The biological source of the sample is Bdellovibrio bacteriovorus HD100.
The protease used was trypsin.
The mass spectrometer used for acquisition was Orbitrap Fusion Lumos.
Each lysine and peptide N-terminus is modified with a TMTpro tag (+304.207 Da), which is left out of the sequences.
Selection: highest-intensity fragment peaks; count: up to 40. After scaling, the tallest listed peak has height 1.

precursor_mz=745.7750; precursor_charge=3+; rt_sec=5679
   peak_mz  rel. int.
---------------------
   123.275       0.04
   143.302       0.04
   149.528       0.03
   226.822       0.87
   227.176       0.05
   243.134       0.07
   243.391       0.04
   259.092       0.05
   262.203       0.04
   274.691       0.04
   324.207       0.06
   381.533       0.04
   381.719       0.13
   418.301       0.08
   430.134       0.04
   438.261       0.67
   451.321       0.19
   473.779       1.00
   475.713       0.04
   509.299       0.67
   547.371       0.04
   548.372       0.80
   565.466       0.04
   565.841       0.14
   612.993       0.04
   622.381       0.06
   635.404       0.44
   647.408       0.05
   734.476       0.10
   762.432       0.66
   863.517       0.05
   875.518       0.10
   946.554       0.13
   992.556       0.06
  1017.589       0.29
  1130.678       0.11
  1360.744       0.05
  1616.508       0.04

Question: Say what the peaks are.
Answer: 227.18: int LL, 243.13: int LE, 259.09: int EE, 274.69: y2^2, 418.30: b1, 451.32: y1, 548.37: y2, 635.40: y3, 647.41: b4, 734.48: y4, 762.43: b5, 863.52: y5, 875.52: b6, 946.55: b7, 992.56: y6, 1017.59: b8, 1130.68: b9

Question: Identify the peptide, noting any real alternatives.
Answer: LSAADLAALLEEVSPK (confidence 99%)

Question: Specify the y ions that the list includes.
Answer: y1, y2, y3, y4, y5 and y6.

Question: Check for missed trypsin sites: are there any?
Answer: Zero missed sites.